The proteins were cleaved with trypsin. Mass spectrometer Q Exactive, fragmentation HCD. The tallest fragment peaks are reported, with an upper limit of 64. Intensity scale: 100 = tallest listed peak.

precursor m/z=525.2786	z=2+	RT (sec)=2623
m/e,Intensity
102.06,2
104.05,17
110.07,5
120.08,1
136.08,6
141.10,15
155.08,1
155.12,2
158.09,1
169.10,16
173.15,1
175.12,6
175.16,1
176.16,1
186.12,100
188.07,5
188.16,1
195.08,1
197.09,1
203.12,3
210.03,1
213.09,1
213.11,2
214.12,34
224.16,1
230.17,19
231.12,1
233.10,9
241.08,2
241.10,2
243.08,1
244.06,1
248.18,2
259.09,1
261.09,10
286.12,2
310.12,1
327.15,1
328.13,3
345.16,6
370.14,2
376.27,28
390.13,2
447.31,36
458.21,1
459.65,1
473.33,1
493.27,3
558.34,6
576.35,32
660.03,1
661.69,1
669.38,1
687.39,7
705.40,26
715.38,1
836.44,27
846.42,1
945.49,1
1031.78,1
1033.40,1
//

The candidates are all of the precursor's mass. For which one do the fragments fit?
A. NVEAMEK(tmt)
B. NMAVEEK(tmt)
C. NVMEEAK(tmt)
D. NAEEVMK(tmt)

(C)

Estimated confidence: 0.98
Annotated peaks: E immonium = 102.06; M immonium = 104.05; a2 = 186.12; b2-NH3 = 197.09; internal VM-CO = 203.12; b2 = 214.12; tag ion = 230.17; internal VM = 231.12; internal ME-CO = 233.10; internal EE-H2O = 241.08; internal ME-H2O = 243.08; internal EE = 259.09; internal ME = 261.09; b3-H2O = 327.15; b3-NH3 = 328.13; b3 = 345.16; y1 = 376.27; internal MEE = 390.13; y2 = 447.31; y3-H2O = 558.34; y3 = 576.35; y4-H2O = 687.39; y4 = 705.40; y5 = 836.44